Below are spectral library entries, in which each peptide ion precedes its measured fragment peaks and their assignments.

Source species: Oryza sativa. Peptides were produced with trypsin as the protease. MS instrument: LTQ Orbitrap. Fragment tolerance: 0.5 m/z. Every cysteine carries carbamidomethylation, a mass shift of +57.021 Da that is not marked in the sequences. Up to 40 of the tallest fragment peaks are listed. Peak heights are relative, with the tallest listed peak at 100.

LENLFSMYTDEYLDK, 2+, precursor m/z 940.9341
470.34; 9% (b4+)
538.46; 18% (y4+)
582.33; 20%
617.31; 16% (b5+)
753.71; 15%
758.42; 13%
782.45; 30% (y6+)
790.46; 8%
811.17; 10% (y13-H2O++)
818.49; 17% (b7-NH3+)
835.50; 16% (b7+)
858.59; 11%
883.82; 11%
886.04; 14%
897.73; 10%
922.77; 15%
923.56; 12%
1046.59; 37% (y8+)
1047.44; 16% (y8+ iso1)
1159.60; 9% (y9-H2O+)
1177.56; 51% (y9+)
1198.83; 9%
1264.55; 100% (y10+)
1265.45; 26% (y10+ iso1)
1411.49; 45% (y11+)
1412.60; 19% (y11+ iso1)
1638.67; 18% (y13+)
Confidence: very strong, 99%

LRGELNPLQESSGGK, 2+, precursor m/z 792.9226
348.26; 13% (y4+)
435.15; 24% (y5+)
456.39; 16% (b4+)
546.28; 18% (y6-H2O+)
564.34; 29% (y6+)
569.28; 12% (b5+)
666.47; 7% (b6-NH3+)
674.31; 9% (y7-H2O+)
675.20; 14% (y7-NH3+)
683.42; 96% (b6+)
684.46; 18% (b6+ iso1)
692.32; 14% (y7+)
739.94; 11%
766.92; 7%
774.95; 31%
775.68; 100%
776.57; 7%
784.19; 42% (parent-H2O++)
785.14; 7%
865.56; 12% (a8+)
884.42; 9% (y9-H2O+)
893.44; 48% (b8+)
894.45; 12% (b8+ iso1)
902.40; 72% (y9+)
903.37; 17% (y9+ iso1)
1016.47; 13% (y10+)
1021.56; 64% (b9+)
1022.75; 11% (b9+ iso1)
1129.34; 16% (y11+)
1150.46; 56% (b10+)
1151.56; 20% (b10+ iso1)
1219.50; 8% (b11-H2O+)
1237.87; 16%
1315.40; 19% (y13+)
1316.50; 7% (y13+ iso1)
1324.54; 11% (b12+)
1325.66; 8% (b12+ iso1)
1381.59; 14% (b13+)
1438.66; 14% (b14+)
1456.63; 8%
Confidence: very strong, 99%